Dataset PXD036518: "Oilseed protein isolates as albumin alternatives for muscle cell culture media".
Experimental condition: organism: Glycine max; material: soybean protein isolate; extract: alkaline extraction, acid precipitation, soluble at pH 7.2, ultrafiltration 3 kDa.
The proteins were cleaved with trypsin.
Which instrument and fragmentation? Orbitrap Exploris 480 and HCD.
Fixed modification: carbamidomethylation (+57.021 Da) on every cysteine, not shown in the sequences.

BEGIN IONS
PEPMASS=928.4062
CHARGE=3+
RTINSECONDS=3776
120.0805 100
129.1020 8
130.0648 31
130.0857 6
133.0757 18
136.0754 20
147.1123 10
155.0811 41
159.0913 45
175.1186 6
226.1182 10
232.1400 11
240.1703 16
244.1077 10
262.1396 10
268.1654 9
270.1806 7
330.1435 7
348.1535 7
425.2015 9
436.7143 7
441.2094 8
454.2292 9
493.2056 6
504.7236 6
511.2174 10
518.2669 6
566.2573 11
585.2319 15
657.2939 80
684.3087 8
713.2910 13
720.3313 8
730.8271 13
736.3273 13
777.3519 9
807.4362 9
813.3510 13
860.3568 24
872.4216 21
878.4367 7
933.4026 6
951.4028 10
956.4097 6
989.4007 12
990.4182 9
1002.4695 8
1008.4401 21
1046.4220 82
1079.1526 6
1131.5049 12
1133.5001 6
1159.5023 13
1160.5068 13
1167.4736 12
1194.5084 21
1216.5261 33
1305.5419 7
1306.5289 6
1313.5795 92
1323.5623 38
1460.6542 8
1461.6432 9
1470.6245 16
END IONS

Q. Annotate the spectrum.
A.
147.1123: y(1) +K
262.1396: y(2) +D
425.2015: y(3) +Y
585.2319: y(4) +C
713.2910: y(5) +Q
860.3568: y(6) +F
989.4007: y(7) +E
1046.4220: y(8) +G
1159.5023: y(9) +I
1216.5261: y(10) +G
1313.5795: y(11) +P
657.2939: y(11)²⁺
1460.6542: y(12) +F
730.8271: y(12)²⁺
348.1535: b(3) +YPS
511.2174: b(4) +Y
736.3273: b(6) +PQ
1008.4401: b(9) +SQG
1194.5084: b(10) +W
1323.5623: b(11) +E
1470.6245: b(12) +F
129.1020: y(1)-H2O
130.0857: y(1)-NH3
330.1435: b(3)-H2O
493.2056: b(4)-H2O
933.4026: b(8)-H2O
1305.5419: b(11)-H2O
1306.5289: b(11)-NH3
155.0811: internal PG
226.1182: internal PQ
244.1077: internal GW
268.1654: internal PGI
441.2094: internal PQSQ
454.2292: internal PGIGE
684.3087: internal PQSQGW
120.0805: immonium F
136.0754: immonium Y
159.0913: immonium W
1160.5068: y(9) 13C

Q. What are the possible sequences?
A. YPSYPQSQGWEFPGIGEFQCYDK, 98%

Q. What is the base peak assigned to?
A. For m/z 120.0805, the assignment is immonium F: the immonium ion of phenylalanine.

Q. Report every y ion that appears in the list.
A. y1, y2, y3, y4, y5, y6, y7, y8, y9, y10, y11 and y12.